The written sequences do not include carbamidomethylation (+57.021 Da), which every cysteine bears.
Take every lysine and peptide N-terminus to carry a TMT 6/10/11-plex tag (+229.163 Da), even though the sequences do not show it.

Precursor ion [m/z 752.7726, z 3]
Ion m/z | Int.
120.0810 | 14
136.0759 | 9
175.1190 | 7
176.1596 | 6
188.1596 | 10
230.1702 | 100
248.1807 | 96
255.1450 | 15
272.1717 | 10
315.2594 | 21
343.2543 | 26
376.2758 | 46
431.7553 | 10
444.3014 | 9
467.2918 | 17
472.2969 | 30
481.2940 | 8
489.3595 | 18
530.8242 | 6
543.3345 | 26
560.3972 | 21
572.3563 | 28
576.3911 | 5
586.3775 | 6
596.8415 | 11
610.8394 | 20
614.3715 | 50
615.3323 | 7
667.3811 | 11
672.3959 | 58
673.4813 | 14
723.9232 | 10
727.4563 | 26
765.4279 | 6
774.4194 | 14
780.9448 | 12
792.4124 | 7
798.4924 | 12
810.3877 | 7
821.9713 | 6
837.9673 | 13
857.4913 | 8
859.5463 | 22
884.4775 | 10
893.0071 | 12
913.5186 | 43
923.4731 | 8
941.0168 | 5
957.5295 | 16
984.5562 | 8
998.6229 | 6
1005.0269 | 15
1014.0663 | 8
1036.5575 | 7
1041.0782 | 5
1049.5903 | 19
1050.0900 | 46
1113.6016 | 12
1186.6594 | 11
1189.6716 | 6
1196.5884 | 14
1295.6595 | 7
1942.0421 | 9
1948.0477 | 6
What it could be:
1. LEAAIADAEQRGELAIK | 0.99
Precursor error: +3.0 ppm
Explained intensity: 58%
Cleavages seen: 14 of 16
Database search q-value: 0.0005
Protein match: Keratin, type II cytoskeletal 8 (KRT8, P05787)
Position in protein: 331-347
Stretches of unproven order: Q10-R11, G12-E13
Interpreted peaks: 230.1702 [whole tag], 315.2594 [a1], 343.2543 [b1], 376.2758 [y1], 444.3014 [a2], 472.2969 [b2], 489.3595 [y2], 543.3345 [b3], 560.3972 [y3], 572.3563 [y8²⁺], 586.3775 [a4], 614.3715 [b4], 672.3959 [y10²⁺], 673.4813 [y4], 727.4563 [b5], 765.4279 [y12²⁺], 792.4124 [b13²⁺], 798.4924 [b6], 821.9713 [y13²⁺], 857.4913 [y14²⁺], 859.5463 [y6], 884.4775 [b15²⁺], 893.0071 [y15²⁺], 913.5186 [b7], 941.0168 [b16²⁺], 957.5295 [y16²⁺], 984.5562 [b8], 998.6229 [y7-NH3], 1113.6016 [b9]

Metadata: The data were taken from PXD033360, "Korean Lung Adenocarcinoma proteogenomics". The sample material stems from Homo sapiens. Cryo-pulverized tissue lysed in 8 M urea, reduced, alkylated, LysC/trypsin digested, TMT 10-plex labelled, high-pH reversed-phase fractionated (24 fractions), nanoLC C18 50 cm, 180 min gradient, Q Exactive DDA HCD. Experimental condition: material: lung tissue; clinical group: never-smoker lung adenocarcinoma without EGFR or ALK alteration; extract: tryptic peptides, high-pH reversed-phase fraction, global proteome; fraction: 13. The peptides come from proteins digested with trypsin. How were the spectra acquired? On Q Exactive, using HCD.